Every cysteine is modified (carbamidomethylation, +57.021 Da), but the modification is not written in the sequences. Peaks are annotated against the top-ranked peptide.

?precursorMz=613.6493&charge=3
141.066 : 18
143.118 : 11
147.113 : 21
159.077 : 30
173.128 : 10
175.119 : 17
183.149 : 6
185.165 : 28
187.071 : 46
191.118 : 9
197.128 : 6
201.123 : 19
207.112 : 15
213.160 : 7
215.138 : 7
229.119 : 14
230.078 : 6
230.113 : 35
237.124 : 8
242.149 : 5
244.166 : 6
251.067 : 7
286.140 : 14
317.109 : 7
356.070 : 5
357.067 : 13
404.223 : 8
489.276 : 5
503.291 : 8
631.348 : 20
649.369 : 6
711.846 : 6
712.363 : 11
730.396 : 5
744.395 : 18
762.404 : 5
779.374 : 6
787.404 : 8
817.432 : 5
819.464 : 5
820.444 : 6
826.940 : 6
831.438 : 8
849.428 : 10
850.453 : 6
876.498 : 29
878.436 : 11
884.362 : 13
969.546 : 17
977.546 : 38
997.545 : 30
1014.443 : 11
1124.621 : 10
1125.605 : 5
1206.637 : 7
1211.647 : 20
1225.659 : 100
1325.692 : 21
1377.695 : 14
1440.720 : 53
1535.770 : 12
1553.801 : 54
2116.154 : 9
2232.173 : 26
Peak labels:
147.113 y1 +K
649.369 y5
876.498 y8 +GGI
977.546 y9 +T
489.276 y9^2+
1124.621 y10 +F
1211.647 y11 +S
1325.692 y12 +N
1440.720 y13 +D
1553.801 y14 +L
826.940 y15^2+ +V
187.071 b2 +GE
286.140 b3 +V
159.077 a2
317.109 internal-DNS
Likeliest peptide: GEVLDNSFTGGICK[Methyl]TVK
Estimated confidence: strong, 85%
Other possibilities: none of these [very weak, 15%]
Formula: C79H131N21O27S | Monoisotopic mass: 1837.9244 Da | Precursor error: +0.9 ppm | Intensity explained: 36% | Bonds covered: 10 of 16 | Protein: Complement component C6 (C6, P13671) | Taxon: Homo sapiens | Residues whose order the peaks leave open: G1-E2, G10-I12, C13-V16

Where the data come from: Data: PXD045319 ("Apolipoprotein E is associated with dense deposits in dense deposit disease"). Taxonomy: Homo sapiens. Peptides were produced with trypsin as the protease.